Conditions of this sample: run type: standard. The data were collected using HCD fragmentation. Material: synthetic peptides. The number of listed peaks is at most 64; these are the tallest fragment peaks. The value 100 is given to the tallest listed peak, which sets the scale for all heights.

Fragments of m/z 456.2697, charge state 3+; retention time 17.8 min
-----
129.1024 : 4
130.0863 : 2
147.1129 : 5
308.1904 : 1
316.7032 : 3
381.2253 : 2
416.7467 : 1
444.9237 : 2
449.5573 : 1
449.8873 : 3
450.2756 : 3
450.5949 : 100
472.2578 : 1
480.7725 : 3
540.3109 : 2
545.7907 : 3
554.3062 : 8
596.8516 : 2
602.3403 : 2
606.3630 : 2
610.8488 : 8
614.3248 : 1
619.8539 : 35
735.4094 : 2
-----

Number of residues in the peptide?
It contains 11 residues.

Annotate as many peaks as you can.
y1 at 147.1129 | y5 at 606.3630 | y6 at 735.4094 | y10^2 at 619.8539 | b5^2 at 316.7032 | b6^2 at 381.2253 | b7^2 at 416.7467 | b8^2 at 480.7725 | b9^2 at 554.3062 | b10^2 at 610.8488 | y1-H2O at 129.1024 | y1-NH3 at 130.0863 | b5-NH3^2 at 308.1904 | b8-NH3^2 at 472.2578 | b9-NH3^2 at 545.7907 | b10-NH3^2 at 602.3403 | parent-NH3^3 at 450.5949

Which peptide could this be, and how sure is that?
KPRIHEAQFIK
How sure: 99%
Also possible: none